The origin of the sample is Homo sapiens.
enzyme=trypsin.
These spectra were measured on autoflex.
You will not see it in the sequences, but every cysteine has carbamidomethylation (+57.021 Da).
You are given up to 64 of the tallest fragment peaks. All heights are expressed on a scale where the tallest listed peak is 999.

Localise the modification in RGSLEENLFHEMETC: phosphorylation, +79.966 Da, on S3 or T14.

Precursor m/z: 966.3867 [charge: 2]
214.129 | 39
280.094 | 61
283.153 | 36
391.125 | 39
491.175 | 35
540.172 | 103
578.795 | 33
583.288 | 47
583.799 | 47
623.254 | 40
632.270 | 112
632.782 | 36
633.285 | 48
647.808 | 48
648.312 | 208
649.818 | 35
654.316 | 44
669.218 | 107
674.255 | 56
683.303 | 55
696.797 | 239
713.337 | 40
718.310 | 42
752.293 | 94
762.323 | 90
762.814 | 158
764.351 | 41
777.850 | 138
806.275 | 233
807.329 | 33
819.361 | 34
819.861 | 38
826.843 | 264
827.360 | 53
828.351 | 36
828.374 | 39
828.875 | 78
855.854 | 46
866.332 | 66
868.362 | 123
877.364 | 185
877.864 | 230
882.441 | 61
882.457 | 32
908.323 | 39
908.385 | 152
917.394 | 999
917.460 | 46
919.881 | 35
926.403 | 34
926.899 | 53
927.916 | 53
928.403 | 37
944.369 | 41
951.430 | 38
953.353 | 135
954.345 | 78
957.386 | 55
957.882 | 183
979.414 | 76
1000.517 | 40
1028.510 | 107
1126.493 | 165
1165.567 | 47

ion(s): b11 2+ at 696.797, y6 at 806.275 and b13 2+ at 826.843 | fits: S3 | does not fit: T14. The modified site is S3, giving RGS[+79.9663]LEENLFHEMETC.

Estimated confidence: secure, 99%
Identified fragments:
m/z 917.39: precursor-H3PO4 2+
m/z 826.84: b13 2+
m/z 696.80: b11 2+
m/z 806.28: y6
m/z 877.86: b14 2+ 13C
m/z 877.36: b14 2+
m/z 957.88: precursor-NH3 2+
m/z 1126.49: b9
m/z 777.85: b13-H3PO4 2+
m/z 953.35: y7
m/z 868.36: b14-H2O 2+
m/z 632.27: b10 2+
m/z 669.22: y5
m/z 1028.51: b9-H3PO4
m/z 540.17: y4
m/z 752.29: b6
m/z 762.32: b12 2+
m/z 979.41: b8
m/z 866.33: b7
m/z 280.09: y2
m/z 957.39: precursor-H2O 2+
m/z 647.81: b11-H3PO4 2+
m/z 1165.57: b10-H3PO4
m/z 583.29: b10-H3PO4 2+
m/z 654.32: b6-H3PO4
m/z 713.34: b12-H3PO4 2+
m/z 623.25: b5
m/z 214.13: b2
m/z 828.37: b14-H3PO4 2+
m/z 391.13: y3-H2O
m/z 951.43: a8
m/z 283.15: b3-H3PO4
m/z 491.18: internal EMET